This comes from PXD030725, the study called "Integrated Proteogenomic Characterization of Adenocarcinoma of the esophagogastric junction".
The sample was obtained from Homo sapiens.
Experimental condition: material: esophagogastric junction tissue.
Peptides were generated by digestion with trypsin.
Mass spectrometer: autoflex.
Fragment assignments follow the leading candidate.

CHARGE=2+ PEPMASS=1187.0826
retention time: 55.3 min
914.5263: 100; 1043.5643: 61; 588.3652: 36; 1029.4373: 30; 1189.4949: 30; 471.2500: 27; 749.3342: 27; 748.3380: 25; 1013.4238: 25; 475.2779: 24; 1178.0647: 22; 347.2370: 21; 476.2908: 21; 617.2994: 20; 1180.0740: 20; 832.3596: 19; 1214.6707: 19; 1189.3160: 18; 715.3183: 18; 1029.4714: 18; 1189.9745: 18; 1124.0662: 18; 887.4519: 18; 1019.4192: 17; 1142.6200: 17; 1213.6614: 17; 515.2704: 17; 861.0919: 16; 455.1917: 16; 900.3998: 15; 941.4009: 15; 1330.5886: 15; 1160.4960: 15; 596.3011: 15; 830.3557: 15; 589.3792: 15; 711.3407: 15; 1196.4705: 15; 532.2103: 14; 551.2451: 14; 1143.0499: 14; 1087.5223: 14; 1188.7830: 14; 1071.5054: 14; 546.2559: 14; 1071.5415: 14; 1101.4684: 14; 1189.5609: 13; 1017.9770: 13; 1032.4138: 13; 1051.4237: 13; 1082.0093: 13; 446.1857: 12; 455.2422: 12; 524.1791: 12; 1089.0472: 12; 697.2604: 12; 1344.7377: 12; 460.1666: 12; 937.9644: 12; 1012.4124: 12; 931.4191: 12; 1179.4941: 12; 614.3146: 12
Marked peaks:
471.2500: internal TQIQ
475.2779: y4
588.3652: y5
715.3183: b7
830.3557: b8
914.5263: y8
937.9644: y18 2+
941.4009: b10-NH3
1012.4124: b11-NH3
1029.4373: b11
1043.5643: y9
1087.5223: y21 2+
1142.6200: y10
1160.4960: b12
1178.0647: parent-H2O 2+
1213.6614: y11
1214.6707: y11 M+1
1330.5886: b14
1344.7377: y12
What it could be:
* QAEGLSEDGAAMAVEPTQIQLSK 85%
* none of these 15%
Calculated mass: 2372.1530 Da | Precursor mass error: -1.0 ppm | Explained intensity: 40% | Bonds covered: 11 of 22 | Protein match: Dystrophin (DMD, P11532) | Protein positions: 1932-1954 | Measured neutral mass: 2372.151 Da